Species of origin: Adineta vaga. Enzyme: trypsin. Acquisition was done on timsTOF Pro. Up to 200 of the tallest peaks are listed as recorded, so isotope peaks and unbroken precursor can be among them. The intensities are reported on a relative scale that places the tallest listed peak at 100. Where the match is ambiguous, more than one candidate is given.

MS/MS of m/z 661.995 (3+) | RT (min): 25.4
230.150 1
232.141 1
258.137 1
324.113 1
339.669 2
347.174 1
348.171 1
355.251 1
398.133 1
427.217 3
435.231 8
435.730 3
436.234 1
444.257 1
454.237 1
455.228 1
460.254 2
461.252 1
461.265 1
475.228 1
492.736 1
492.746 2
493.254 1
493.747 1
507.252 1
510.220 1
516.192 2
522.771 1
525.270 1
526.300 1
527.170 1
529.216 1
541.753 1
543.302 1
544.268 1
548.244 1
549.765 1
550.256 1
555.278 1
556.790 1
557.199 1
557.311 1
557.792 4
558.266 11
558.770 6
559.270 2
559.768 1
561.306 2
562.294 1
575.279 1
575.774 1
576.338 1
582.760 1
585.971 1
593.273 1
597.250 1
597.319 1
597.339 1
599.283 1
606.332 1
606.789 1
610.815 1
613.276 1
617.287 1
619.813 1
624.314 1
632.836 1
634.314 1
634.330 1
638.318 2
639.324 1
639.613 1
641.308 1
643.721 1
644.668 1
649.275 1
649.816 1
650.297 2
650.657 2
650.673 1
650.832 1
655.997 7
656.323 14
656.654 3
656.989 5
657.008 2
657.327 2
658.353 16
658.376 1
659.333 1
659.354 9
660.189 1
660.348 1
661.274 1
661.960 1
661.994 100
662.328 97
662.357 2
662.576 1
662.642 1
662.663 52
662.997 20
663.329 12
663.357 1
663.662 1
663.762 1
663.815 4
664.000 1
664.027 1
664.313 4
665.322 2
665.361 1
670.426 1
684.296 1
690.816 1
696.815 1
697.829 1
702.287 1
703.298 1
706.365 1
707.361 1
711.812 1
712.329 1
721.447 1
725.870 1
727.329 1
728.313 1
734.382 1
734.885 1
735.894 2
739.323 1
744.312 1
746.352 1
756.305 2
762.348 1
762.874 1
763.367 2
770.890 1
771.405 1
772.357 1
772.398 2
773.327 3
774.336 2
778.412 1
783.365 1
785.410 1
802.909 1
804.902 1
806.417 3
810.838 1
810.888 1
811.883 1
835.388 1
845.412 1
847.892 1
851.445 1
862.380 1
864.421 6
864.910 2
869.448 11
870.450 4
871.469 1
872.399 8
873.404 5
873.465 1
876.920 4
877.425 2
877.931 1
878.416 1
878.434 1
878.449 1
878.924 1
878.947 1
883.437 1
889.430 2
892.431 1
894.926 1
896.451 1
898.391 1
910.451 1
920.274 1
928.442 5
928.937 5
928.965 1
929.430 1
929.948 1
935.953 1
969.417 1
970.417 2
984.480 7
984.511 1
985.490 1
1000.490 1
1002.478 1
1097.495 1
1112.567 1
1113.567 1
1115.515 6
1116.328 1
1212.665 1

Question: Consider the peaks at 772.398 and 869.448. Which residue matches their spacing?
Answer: The observed gap, 97.050, agrees with the residue mass of proline (P), 97.053.

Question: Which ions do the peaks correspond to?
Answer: 232.141 y2 +GR, 347.174 y3 +D, 460.254 y4 +I, 561.306 y5 +T, 658.353 y6 +P, 772.398 y7 +N, 869.448 y8 +P, 435.231 y8^2+, 984.480 y9 +D, 492.736 y9^2+, 1112.567 y10 +K, 556.790 y10^2+, 606.332 y11^2+ +V, 706.365 y13^2+ +EA, 770.890 y14^2+ +E, 806.417 y15^2+ +A, 928.442 y17^2+ +ED, 702.287 b6, 773.327 b7 +A, 872.399 b8 +V, 1000.490 b9 +K, 1115.515 b10 +D, 558.266 b10^2+, 606.789 b11^2+ +P, 663.815 b12^2+ +N, 712.329 b13^2+ +P, 762.874 b14^2+ +T, 876.920 b16^2+ +ID, 544.268 y5-NH3, 851.445 y8-H2O, 597.319 y11-H2O^2+, 632.836 y12-H2O^2+, 684.296 b6-H2O, 756.305 b7-NH3, 1097.495 b10-H2O, 810.888 b15-NH3^2+, 230.150 a2, 655.997 precursor-H2O^3+, 656.323 precursor-NH3^3+, 661.994 precursor^3+, 427.217 PTID internal, 455.228 KDPN internal, 638.318 PNPTID internal, 435.730 y8^2+ 13C, 436.234 y8^2+ 13C2, 558.770 b10^2+ 13C, 559.270 b10^2+ 13C2, 559.768 b10^2+ 13C3, 639.324 PNPTID internal 13C, 656.654 precursor-NH3^3+ 13C, 656.989 precursor-NH3^3+ 13C2, 657.327 precursor-NH3^3+ 13C3, 659.354 y6 13C, 662.328 precursor^3+ 13C, 664.313 b12^2+ 13C, 774.336 b7 13C, 870.450 y8 13C, 873.404 b8 13C, 877.425 b16^2+ 13C, 877.931 b16^2+ 13C2, 878.434 b16^2+ 13C3, 928.937 y17^2+ 13C, 985.490 y9 13C, 1113.567 y10 13C

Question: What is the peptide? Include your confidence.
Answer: KEDAEEAVKDPNPTIDGR (99%)

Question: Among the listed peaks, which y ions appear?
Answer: y2, y3, y4, y5, y6, y7, y8, y9, y10, y11, y13, y14, y15 and y17.